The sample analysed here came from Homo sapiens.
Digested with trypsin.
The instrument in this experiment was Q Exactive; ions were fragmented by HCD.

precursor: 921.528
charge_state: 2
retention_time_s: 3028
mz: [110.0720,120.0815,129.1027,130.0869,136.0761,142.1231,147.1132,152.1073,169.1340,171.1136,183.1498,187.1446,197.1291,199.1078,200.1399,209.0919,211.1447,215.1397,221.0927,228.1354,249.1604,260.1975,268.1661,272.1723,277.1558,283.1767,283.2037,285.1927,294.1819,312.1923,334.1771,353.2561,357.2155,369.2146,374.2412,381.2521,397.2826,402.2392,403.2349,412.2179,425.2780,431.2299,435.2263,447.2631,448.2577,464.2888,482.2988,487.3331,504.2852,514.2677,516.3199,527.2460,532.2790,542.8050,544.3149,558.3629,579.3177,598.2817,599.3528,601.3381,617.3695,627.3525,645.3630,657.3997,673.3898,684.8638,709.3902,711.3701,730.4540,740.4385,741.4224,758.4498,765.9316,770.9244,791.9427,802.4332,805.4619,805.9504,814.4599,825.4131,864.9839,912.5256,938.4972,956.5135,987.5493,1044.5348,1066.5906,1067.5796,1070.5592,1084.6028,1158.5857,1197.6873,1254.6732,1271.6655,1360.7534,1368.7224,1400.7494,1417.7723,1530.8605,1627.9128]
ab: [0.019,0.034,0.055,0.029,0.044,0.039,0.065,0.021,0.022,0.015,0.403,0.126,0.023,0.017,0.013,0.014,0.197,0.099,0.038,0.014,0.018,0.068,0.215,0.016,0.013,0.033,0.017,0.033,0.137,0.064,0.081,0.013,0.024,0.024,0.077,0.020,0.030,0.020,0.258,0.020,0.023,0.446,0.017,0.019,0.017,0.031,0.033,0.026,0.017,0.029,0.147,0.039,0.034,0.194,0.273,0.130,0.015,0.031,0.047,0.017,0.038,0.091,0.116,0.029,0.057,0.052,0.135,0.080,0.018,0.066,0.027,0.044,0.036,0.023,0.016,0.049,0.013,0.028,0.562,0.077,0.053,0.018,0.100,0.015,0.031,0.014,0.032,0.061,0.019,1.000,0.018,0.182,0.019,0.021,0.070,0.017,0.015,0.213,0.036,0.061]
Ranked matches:
1. LTPIGYIPK(+57.02)EDALNLK	highly likely
Mods: carbamidomethylation on K9
Intensity explained: 83%
Precursor neutral mass: 1841.041 Da
Order not shown by the fragments: A12-L13
Assignments: 147.1132 (y1) | 260.1975 (y2) | 374.2412 (y3) | 558.3629 (y5) | 673.3898 (y6) | 802.4332 (y7) | 987.5493 (y8) | 1084.6028 (y9) | 542.8050 (y9^2+) | 1197.6873 (y10) | 599.3528 (y10^2+) | 1360.7534 (y11) | 1417.7723 (y12) | 709.3902 (y12^2+) | 1530.8605 (y13) | 765.9316 (y13^2+) | 1627.9128 (y14) | 814.4599 (y14^2+) | 864.9839 (y15^2+) | 215.1397 (b2) | 312.1923 (b3) | 425.2780 (b4) | 482.2988 (b5) | 645.3630 (b6) | 758.4498 (b7) | 129.1027 (y1-H2O) | 130.0869 (y1-NH3) | 357.2155 (y3-NH3) | 1066.5906 (y9-H2O) | 1067.5796 (y9-NH3) | 1400.7494 (y12-NH3) | 805.9504 (y14-NH3^2+) | 197.1291 (b2-H2O) | 294.1819 (b3-H2O) | 464.2888 (b5-H2O) | 627.3525 (b6-H2O) | 740.4385 (b7-H2O) | 187.1446 (a2) | 397.2826 (a4) | 617.3695 (a6) | 730.4540 (a7) | 912.5256 (p-H2O^2+) | 171.1136 (internal IG) | 183.1498 (internal PI-CO) | 199.1078 (internal TP) | 200.1399 (internal LN-CO) | 211.1447 (internal PI) | 221.0927 (internal GY) | 228.1354 (internal LN) | 249.1604 (internal YI-CO) | 268.1661 (internal PIG) | 277.1558 (internal YI) | 283.1767 (internal PK(+57.02)) | 334.1771 (internal IGY) | 369.2146 (internal TPIG) | 412.2179 (internal PK(+57.02)E) | 431.2299 (internal PIGY) | 447.2631 (internal IGYI) | 527.2460 (internal PK(+57.02)ED) | 544.3149 (internal PIGYI) | 598.2817 (internal PK(+57.02)EDA) | 711.3701 (internal PK(+57.02)EDAL) | 136.0761 (imm(Y))